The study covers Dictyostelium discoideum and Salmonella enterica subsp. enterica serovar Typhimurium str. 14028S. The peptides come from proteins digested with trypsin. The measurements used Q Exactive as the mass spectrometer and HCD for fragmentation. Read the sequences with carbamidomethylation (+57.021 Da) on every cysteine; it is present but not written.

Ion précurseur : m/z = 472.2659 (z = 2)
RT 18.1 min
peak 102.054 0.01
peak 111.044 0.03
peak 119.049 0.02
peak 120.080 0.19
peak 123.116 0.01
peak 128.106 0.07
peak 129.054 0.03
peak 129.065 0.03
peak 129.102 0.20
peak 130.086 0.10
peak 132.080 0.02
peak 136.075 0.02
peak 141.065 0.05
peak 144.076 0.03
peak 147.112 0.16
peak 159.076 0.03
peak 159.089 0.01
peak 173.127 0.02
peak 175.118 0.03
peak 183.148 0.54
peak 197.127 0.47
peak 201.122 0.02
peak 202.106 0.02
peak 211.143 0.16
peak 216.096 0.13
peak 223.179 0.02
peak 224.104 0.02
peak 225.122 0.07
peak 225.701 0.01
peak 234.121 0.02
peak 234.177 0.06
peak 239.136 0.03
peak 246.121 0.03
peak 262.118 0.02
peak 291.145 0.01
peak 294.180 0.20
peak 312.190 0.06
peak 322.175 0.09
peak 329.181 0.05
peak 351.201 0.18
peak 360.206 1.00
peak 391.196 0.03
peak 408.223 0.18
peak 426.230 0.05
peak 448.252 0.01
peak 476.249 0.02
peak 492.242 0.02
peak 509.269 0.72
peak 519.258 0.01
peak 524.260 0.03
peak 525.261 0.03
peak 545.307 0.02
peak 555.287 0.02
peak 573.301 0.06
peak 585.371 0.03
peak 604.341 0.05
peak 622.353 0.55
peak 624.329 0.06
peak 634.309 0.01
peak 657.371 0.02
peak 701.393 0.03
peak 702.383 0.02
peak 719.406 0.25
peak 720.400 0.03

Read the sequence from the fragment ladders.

Precursor (2+) at m/z 472.2659: neutral mass 942.517 Da.

y-ion series, C-terminus onward, starting at 19.018 (water plus a proton):
y1 147.112: +128.094 = K
y2 294.180: +147.068 = F
y3 408.223: +114.043 = N
y4 509.269: +101.046 = T
y5 622.353: +113.084 = L/I
y6 719.406: +97.053 = P
From: last y ion; to: whole peptide (MH+); difference: 224.12 = unidentified residues

Reading the b ions from the N-terminus, with a proton (1.007) as the start:
b? 225.122: +224.115 = unidentified residues
b? 322.175: +97.053 = P

Reading, N- to C-terminus: [224.115 Da]PLTNFK (unresolved stretches are given as masses). I and L are not distinguished.

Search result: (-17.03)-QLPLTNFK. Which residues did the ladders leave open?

(-17.03)-QL accounts for the 224.115 gap (calc. 224.116).
Whole peptide: calculated 942.517 Da, measured 942.517.

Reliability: 0.99
Assignments: 120.080 imm. F, 129.102 y1-H2O+, 130.086 y1-NH3+, 147.112 y1+, 183.148 int LP-CO, 197.127 a2+, 211.143 int LP, 216.096 int TN, 225.122 b2+, 234.121 int NF-CO, 262.118 int NF, 294.180 y2+, 312.190 int PLT, 322.175 b3+, 329.181 int LTN, 351.201 y6-H2O++, 360.206 y6++, 391.196 y3-NH3+, 408.223 y3+, 426.230 int PLTN, 476.249 int LTNF, 492.242 y4-NH3+, 509.269 y4+, 573.301 int PLTNF, 604.341 y5-H2O+, 622.353 y5+, 701.393 y6-H2O+, 702.383 y6-NH3+, 719.406 y6+